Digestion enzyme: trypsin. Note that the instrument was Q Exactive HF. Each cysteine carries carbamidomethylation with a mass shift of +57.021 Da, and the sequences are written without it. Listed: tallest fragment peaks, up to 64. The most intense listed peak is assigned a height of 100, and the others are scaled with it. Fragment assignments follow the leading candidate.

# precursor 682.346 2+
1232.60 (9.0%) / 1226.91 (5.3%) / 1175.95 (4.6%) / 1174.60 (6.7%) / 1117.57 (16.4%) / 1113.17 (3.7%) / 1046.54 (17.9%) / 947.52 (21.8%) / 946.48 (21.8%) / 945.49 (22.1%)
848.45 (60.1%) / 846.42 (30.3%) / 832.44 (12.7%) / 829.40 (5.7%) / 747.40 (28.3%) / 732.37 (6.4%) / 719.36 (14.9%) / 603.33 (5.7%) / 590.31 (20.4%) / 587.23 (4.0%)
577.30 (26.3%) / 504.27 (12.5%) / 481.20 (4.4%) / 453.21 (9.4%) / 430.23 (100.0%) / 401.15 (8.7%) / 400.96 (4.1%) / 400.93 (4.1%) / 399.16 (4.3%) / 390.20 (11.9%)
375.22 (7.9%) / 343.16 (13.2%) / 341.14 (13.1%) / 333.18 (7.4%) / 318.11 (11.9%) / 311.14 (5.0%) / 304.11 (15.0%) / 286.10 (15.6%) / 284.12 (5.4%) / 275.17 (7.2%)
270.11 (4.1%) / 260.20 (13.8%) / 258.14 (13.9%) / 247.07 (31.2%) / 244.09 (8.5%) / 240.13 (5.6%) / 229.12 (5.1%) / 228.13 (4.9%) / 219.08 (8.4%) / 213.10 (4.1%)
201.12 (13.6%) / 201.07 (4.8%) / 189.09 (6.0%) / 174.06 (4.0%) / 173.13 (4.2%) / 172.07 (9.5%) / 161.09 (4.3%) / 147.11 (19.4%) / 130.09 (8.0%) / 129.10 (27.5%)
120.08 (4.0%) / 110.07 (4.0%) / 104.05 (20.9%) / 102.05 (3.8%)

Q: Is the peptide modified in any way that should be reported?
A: Negative.

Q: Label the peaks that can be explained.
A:
imm E 102.05
imm F 120.08
y(1)-18 129.10
y(1)-17 130.09
y(1) 147.11
b(2) 172.07
y(2)-18 258.14
internal PGE 284.12
y(3) 333.18
b(5)-18 399.16
y(4) 430.23
y(5) 577.30
y(7) 747.40
y(8) 848.45
y(9) 947.52
y(12)-18 1174.60

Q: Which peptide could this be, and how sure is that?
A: GNSGTVTGLFPGEK
Chance of being right: 99%
Other possibilities: none close
Another precursor seems to contribute: MDATVNEVEDLK (2+, m/z 682.32): b(2) 247.07, y(2) 260.20, b(3) 318.11, y(3) 375.22, y(4) 504.27, y(5) 603.33, y(6) 732.37, y(7) 846.42, y(8) 945.49, y(9) 1046.54, y(10) 1117.57, y(11) 1232.60